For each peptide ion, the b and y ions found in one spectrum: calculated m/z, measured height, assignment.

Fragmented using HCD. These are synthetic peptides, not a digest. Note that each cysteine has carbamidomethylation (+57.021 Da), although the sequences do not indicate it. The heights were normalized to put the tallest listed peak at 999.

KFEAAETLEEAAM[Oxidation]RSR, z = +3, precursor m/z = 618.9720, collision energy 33
175.119 204 y1
262.151 114 y2
276.171 227 b2
354.185 136 y6++
389.193 23 b7++
405.213 114 b3
418.252 45 y3
418.706 114 y7++
476.250 68 b4
483.227 23 y8++
539.769 45 y9++
547.287 45 b5
590.293 182 y10++
636.325 23 y5
654.814 136 y11++
676.330 45 b6
690.333 386 y12++
707.362 23 y6
725.851 636 y13++
777.378 45 b7
790.373 999 y14++
863.907 976 y15++
890.462 23 b8
1019.504 45 b9

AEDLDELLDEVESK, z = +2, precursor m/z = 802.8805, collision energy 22
147.113 70 y1
201.087 380 b2
234.145 310 y2
316.114 669 b3
363.187 430 y3
429.198 320 b4
462.256 240 y4
544.225 310 b5
591.298 200 y5
673.268 350 b6
702.841 120 y12++
706.325 889 y6
767.362 40 y13++
786.352 509 b7
819.409 999 y7
899.436 310 b8
932.494 549 y8
1014.463 100 b9
1061.536 390 y9
1143.505 110 b10
1176.563 739 y10
1242.574 150 b11
1289.647 160 y11
1371.616 90 b12
1404.674 310 y12
1458.648 30 b13

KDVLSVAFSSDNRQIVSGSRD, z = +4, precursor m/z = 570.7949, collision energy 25
134.045 188 y1
244.129 29 b2
261.119 58 y5++
310.654 58 y6++
357.213 116 b7++
430.747 29 b8++
434.199 145 y4
456.282 29 b4
474.263 72 b9++
516.599 29 b14+++
521.231 709 y5
523.253 174 y14+++
543.314 130 b5
546.933 58 y15+++
554.293 72 b15+++
566.297 333 y10++
620.300 275 y6
623.810 188 y11++
642.382 376 b6
667.326 550 y12++
710.365 29 b13++
710.842 999 y13++
713.419 478 b7
774.394 405 b14++
784.377 594 y14++
819.895 174 y15++
830.936 333 b15++
860.488 101 b8
880.471 43 b16++

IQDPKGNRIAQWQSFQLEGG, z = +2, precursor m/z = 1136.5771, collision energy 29
242.150 100 b2
357.177 90 b3
375.187 50 y4
503.246 50 y5
704.378 50 b12++
768.408 100 b13++
811.924 80 b14++
885.458 120 b15++
909.490 40 b8
949.487 400 b16++
958.492 999 y17++
1006.029 160 b17++
1016.006 50 y18++
1022.574 50 b9
1070.550 260 b18++
1080.035 30 y19++
1093.611 80 b10
1099.061 80 b19++
1221.670 100 b11
1407.749 80 b12
1535.808 110 b13
1690.830 60 y15
1769.908 50 b15
1915.977 40 y17

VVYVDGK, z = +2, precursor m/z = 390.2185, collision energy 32
147.113 100 y1
199.144 230 b2
204.134 779 y2
319.161 999 y3
362.207 20 b3
418.230 310 y4
581.293 699 y5
680.361 150 y6

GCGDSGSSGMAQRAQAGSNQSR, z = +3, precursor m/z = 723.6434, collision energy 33
175.119 50 y1
218.059 220 b2
262.151 20 y2
275.081 50 b3
390.108 60 b4
390.210 10 y3
477.140 30 b5
537.774 50 y10++
591.284 20 y5
601.803 60 y11++
637.321 150 y12++
648.306 70 y6
702.842 80 y13++
719.343 90 y7
731.352 320 y14++
774.868 470 y15++
818.384 320 y16++
846.895 649 y17++
847.402 509 y8
890.411 899 y18++
918.439 80 y9
947.925 260 y19++
976.435 999 y20++

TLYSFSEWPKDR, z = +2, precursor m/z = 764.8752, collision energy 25
175.119 130 y1
215.139 300 b2
290.146 20 y2
378.202 100 b3
465.234 60 b4
515.294 390 y4
532.762 20 y8++
576.278 220 y9++
657.809 999 y10++
699.335 20 b6
701.373 290 y5
714.351 90 y11++
828.377 50 b7
830.416 160 y6
917.448 380 y7
1014.457 50 b8
1064.516 190 y8
1151.548 360 y9
1314.611 280 y10
1354.631 70 b11

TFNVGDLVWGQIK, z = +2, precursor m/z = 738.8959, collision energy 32
147.113 50 y1
249.123 430 b2
260.197 80 y2
363.166 490 b3
388.255 60 y3
445.277 340 y4
462.235 80 b4
631.356 559 y5
634.283 20 b6
730.425 230 y6
747.367 20 b7
843.509 220 y7
846.436 10 b8
958.536 150 y8
1015.557 999 y9
1114.625 230 y10
1228.668 310 y11

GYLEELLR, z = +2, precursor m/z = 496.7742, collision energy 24
175.119 100 y1
221.092 549 b2
288.203 90 y2
334.176 180 b3
386.732 390 y6++
401.287 130 y3
463.219 40 b4
468.263 40 y7++
530.330 450 y4
592.261 20 b5
659.372 999 y5
705.345 20 b6
772.456 959 y6

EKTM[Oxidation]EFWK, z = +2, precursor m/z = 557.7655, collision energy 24
147.113 346 y1
258.145 115 b2
333.192 230 y2
359.193 38 b3
480.261 192 y3
493.244 346 y7++
609.303 154 y4
635.271 38 b5
756.339 154 y5
782.339 38 b6
857.386 999 y6
968.418 115 b7

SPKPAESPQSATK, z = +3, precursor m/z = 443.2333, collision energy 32
147.113 390 y1
157.097 250 b3++
185.092 200 b2
248.160 190 y2
305.663 270 b6++
313.187 190 b3
316.174 919 y6++
319.198 100 y3
406.230 609 y4
481.277 350 b5
534.288 330 y5
610.320 619 b6
631.341 999 y6
697.352 290 b7
718.373 240 y7

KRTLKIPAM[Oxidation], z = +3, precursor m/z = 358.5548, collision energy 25
166.053 999 y1
237.090 120 y2
250.171 20 b4++
314.219 90 b5++
334.143 180 y3
370.761 170 b6++
419.287 110 b7++
447.227 40 y4
454.806 859 b8++
473.281 50 y8++
499.335 70 b4
575.322 50 y5
627.430 80 b5
740.514 190 b6

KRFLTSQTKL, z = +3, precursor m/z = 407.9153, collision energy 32
132.102 825 y1
216.640 87 b3++
260.197 999 y2
273.182 174 b4++
285.203 217 b2
323.705 87 b5++
361.245 869 y3
367.221 217 b6++
431.251 87 b7++
432.272 261 b3
481.775 87 b8++
489.303 261 y4
545.356 391 b4
545.822 130 b9++
547.322 87 y9++
576.335 869 y5
646.404 174 b5
677.383 304 y6
733.436 304 b6
861.494 348 b7
962.542 87 b8